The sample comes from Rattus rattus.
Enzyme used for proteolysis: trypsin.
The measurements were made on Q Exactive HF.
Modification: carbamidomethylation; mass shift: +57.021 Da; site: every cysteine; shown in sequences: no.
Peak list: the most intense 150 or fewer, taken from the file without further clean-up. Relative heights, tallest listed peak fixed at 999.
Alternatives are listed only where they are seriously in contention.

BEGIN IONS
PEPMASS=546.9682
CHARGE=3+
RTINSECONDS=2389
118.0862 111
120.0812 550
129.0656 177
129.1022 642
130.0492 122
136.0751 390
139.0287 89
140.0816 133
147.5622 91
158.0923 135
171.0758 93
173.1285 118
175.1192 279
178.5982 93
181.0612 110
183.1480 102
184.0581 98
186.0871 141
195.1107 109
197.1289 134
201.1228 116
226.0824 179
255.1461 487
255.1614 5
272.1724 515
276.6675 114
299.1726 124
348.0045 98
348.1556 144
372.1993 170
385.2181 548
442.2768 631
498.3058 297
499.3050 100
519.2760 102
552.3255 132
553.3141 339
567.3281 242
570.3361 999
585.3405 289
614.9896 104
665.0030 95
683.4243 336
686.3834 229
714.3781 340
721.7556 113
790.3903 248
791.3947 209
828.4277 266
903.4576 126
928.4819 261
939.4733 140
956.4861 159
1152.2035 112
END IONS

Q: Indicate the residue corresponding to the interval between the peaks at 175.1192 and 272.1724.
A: A difference of 97.0532 is observed; it matches proline (P), residue mass 97.0528.

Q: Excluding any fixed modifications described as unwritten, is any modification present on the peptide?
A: None to report.

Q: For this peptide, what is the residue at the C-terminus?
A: R (arginine).

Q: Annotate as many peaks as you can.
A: [(175.1192, "y1 +R"), (272.1724, "y2 +P"), (442.2768, "y4 +GI"), (570.3361, "y5 +Q"), (683.4243, "y6 +I"), (385.2181, "b3 +RLD"), (498.3058, "b4 +L"), (585.3405, "b5 +S"), (714.3781, "b6 +E"), (828.4277, "b7 +N"), (956.4861, "b8 +Q"), (158.0923, "y1-NH3"), (255.1461, "y2-NH3"), (553.3141, "y5-NH3"), (519.2760, "y9-NH3^2"), (567.3281, "b5-H2O"), (939.4733, "b8-NH3"), (686.3834, "a6"), (928.4819, "a8"), (173.1285, "LS-CO internal"), (186.0871, "QG internal"), (201.1228, "LS internal"), (299.1726, "IQG internal"), (499.3050, "b4 iso1")]

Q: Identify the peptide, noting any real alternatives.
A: RLDLSENQIQGIPR (confident)

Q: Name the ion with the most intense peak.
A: m/z 570.3361 represents y5, namely the last 5 residues (QGIPR), charge 1+.

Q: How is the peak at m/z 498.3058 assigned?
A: m/z 498.3058 = b4; the first 4 residues (RLDL), charge 1+.